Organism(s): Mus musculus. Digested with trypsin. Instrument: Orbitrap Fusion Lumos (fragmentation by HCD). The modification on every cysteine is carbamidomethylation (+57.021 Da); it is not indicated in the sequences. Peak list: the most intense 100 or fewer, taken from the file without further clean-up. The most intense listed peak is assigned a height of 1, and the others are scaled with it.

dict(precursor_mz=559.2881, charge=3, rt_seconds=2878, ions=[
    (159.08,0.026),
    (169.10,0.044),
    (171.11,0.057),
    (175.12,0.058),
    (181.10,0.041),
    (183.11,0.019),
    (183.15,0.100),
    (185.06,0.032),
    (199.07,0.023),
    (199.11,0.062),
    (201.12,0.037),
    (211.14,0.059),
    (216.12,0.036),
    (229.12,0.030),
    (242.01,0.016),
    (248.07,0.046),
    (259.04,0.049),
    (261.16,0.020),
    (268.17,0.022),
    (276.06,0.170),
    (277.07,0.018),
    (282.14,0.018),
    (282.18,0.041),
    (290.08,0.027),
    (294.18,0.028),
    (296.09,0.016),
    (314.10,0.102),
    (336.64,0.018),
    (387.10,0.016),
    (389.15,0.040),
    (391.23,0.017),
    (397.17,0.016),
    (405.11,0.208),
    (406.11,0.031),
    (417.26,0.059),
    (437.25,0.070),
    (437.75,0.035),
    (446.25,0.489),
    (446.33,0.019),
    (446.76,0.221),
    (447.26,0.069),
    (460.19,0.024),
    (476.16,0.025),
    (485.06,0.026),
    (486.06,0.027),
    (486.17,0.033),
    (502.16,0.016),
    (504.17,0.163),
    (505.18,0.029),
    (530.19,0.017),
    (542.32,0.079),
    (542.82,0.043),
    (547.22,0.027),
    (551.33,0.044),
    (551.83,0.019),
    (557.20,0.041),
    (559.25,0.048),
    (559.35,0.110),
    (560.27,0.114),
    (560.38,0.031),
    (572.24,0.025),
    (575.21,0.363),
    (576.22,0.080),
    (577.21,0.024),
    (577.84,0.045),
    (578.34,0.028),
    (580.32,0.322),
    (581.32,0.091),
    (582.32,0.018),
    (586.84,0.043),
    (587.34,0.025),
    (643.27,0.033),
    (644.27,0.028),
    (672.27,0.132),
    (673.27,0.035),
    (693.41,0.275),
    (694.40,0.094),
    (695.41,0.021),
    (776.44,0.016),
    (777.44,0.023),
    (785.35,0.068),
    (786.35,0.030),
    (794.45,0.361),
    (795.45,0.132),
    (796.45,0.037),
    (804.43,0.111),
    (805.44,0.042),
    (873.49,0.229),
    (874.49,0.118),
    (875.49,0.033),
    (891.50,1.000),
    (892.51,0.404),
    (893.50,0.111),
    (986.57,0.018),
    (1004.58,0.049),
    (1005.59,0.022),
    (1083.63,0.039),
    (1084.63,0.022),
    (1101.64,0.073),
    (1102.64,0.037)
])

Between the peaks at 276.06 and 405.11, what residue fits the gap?
The spacing of 129.05 matches glutamate (E), whose residue mass is 129.04.

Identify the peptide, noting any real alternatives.
DCEVAPLPTIYK[GG]R 99%

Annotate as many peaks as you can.
y(1) = 175.12 | y(2) = 417.26 | y(3) = 580.32 | y(4) = 693.41 | y(5) = 794.45 | y(6) = 891.50 | y(6)++ = 446.25 | y(7) = 1004.58 | y(8) = 1101.64 | y(8)++ = 551.33 | y(9)++ = 586.84 | b(2) = 276.06 | b(3) = 405.11 | b(4) = 504.17 | b(5) = 575.21 | b(6) = 672.27 | b(7) = 785.35 | y(5)-H2O = 776.44 | y(6)-H2O = 873.49 | y(6)-H2O++ = 437.25 | y(7)-H2O = 986.57 | y(8)-H2O = 1083.63 | y(8)-H2O++ = 542.32 | y(9)-H2O++ = 577.84 | b(3)-H2O = 387.10 | b(4)-H2O = 486.17 | b(5)-H2O = 557.20 | a(2) = 248.07 | a(5) = 547.22 | internal AP = 169.10 | internal VA = 171.11 | internal PT-H2O = 181.10 | internal PL-CO = 183.15 | internal PT = 199.11 | internal EV-CO = 201.12 | internal PL = 211.14 | internal EV = 229.12 | internal VAP = 268.17 | internal APL = 282.18 | internal CE = 290.08 | internal CEV = 389.15 | internal CEVA = 460.19 | b(2) isotope = 277.07 | b(3) isotope = 406.11 | y(6)-H2O++ isotope = 437.75 | y(6)++ isotope = 446.76 | y(6)++ 2nd isotope = 447.26 | b(4) isotope = 505.18 | y(8)-H2O++ isotope = 542.82 | y(8)++ isotope = 551.83 | b(5) isotope = 576.22 | b(5) 2nd isotope = 577.21 | y(9)-H2O++ isotope = 578.34 | y(3) isotope = 581.32 | y(3) 2nd isotope = 582.32 | y(9)++ isotope = 587.34 | b(6) isotope = 673.27 | y(4) isotope = 694.40 | y(4) 2nd isotope = 695.41 | b(7) isotope = 786.35 | y(5) isotope = 795.45 | y(5) 2nd isotope = 796.45 | y(6)-H2O isotope = 874.49 | y(6)-H2O 2nd isotope = 875.49 | y(6) isotope = 892.51 | y(6) 2nd isotope = 893.50 | y(7) isotope = 1005.59 | y(8)-H2O isotope = 1084.63 | y(8) isotope = 1102.64